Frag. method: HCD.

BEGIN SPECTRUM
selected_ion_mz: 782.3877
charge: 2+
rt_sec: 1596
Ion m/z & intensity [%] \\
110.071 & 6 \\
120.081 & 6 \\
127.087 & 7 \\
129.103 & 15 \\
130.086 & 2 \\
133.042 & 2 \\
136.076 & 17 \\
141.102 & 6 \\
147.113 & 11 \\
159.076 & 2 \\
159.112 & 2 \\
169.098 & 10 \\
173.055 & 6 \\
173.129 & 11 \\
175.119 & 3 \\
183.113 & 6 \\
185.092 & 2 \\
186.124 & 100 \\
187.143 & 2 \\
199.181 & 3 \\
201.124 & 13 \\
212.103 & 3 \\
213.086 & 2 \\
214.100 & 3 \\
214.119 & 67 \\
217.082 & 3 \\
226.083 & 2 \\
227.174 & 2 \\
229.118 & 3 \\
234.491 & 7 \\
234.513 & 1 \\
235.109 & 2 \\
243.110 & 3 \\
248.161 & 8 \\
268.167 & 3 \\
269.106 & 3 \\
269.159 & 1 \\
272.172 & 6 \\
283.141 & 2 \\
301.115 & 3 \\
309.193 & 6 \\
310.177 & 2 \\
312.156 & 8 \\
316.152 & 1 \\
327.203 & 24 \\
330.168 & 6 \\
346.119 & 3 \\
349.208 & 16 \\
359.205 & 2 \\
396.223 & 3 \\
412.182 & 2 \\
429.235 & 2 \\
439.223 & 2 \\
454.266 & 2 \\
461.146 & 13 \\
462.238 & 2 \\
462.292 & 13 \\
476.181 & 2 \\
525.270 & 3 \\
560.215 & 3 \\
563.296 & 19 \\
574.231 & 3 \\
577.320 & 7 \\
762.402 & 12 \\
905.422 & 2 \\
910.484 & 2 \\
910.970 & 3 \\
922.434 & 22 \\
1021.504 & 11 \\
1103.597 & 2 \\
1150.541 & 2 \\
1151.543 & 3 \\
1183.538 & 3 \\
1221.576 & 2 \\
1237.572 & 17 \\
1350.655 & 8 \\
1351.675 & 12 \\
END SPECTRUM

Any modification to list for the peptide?
Yes, it has carbamidomethylation on C7.

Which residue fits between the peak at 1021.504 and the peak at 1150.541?
Delta = 129.037; match: glutamate (E) (residue mass 129.043).

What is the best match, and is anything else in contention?
NVLSEVC(+57.02)GQDITTK (very high, 99%)

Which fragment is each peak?
a2 186.124, b2 214.119, b3 327.203, y8 922.434, y11 1237.572, y3 349.208, y1-H2O 129.103, int C(+57.02)GQD 461.146, int LS 201.124, y4 462.292, y7 762.402, y9 1021.504, int LS-CO 173.129, y1 147.113, y2 248.161, int LSE-H2O 312.156, y12 1350.655, y5 577.320, int LSE 330.168, b3-H2O 309.193, int LS-H2O 183.113, int C(+57.02)GQ 346.119, b5-H2O 525.270, int SE 217.082, int GQD 301.115, b4-H2O 396.223, int EV 229.118, y10 1150.541, y1-NH3 130.086, b3-NH3 310.177, int SEVC(+57.02) 476.181, immonium C(cam) 133.042, int VLSE 429.235, int SEV 316.152

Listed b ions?
b2 and b3.

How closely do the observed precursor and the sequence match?
Referenced to the computed m/z of 782.3878, the error is -0.1 ppm.